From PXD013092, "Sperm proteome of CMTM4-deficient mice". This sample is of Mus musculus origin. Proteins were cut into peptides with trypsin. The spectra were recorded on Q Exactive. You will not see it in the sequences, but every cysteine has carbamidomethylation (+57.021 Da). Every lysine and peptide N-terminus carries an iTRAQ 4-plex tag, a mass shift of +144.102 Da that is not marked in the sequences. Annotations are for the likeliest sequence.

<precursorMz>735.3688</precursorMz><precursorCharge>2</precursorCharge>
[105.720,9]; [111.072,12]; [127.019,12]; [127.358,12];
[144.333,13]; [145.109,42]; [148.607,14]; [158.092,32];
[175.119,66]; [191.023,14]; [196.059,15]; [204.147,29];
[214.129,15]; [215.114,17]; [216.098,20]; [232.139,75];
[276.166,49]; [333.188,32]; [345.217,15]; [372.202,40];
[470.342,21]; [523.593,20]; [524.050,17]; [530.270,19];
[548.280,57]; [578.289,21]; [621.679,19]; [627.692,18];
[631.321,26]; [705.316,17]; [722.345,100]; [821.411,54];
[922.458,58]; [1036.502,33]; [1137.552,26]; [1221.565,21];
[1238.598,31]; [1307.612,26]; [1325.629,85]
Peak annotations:
175.119,y1 +R
578.289,y6
722.345,y8 +GS
821.411,y9 +V
922.458,y10 +T
232.139,b1 +S
333.188,b2 +T
548.280,b4 +TN
1036.502,b10
1137.552,b11 +T
1238.598,b12 +T
158.092,y1-NH3
214.129,y2-H2O
215.114,y2-NH3
705.316,y8-NH3
530.270,b4-H2O
631.321,b5-H2O
1221.565,b12-NH3
204.147,a1
216.098,int(TN)
145.109,tag ion
Possible sequences:
1. STTNTVGSSGTTGR 99%
Modifications: only the fixed ones
Chemical formula: C54[13C]3H100N19[15N]O25
Calculated mass: 1468.7239 Da
Mass error: -0.6 ppm
Explained intensity: 66%
Bonds covered: 10 of 13
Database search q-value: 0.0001
Protein: Protein MENT (Ment, Q569E4)
Species: Mus musculus
Observed mass: 1468.723 Da
Specificity: one end was not made by the enzyme
Stretches of unproven order: T3-N4, G7-S8, S9-G10